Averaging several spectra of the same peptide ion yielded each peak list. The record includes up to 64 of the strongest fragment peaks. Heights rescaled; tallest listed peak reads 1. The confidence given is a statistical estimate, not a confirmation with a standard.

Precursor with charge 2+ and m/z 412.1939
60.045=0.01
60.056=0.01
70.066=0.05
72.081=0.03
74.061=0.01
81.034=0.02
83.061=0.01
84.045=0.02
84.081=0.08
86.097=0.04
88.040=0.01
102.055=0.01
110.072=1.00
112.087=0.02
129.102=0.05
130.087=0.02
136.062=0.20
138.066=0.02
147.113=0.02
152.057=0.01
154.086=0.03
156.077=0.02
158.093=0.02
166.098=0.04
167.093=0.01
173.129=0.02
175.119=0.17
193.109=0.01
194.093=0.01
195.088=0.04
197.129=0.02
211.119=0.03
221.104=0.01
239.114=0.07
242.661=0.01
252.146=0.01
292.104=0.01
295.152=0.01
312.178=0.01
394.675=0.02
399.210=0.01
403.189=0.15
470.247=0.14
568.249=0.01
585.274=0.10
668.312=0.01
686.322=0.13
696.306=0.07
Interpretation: HTDASHR
Match probability: 0.99
Not ruled out: none in contention
PTMs: none
Formula: C32H50N14O12
Cleavages seen: 6 of 6
Peak identities: 175.119 [y1 +R], 312.178 [y2 +H], 399.210 [y3 +S], 470.247 [y4 +A], 585.274 [y5 +D], 686.322 [y6 +T], 239.114 [b2 +HT], 158.093 [y1-NH3], 295.152 [y2-NH3], 568.249 [y5-NH3], 668.312 [y6-H2O], 221.104 [b2-H2O], 211.119 [a2], 403.189 [precursor-H2O^2+], 60.045 [immonium S], 74.061 [immonium T], 88.040 [immonium D], 110.072 [immonium H], 112.087 [immonium R-NH3]

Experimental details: The sample analysed here came from Escherichia coli. Fragmentation type: HCD.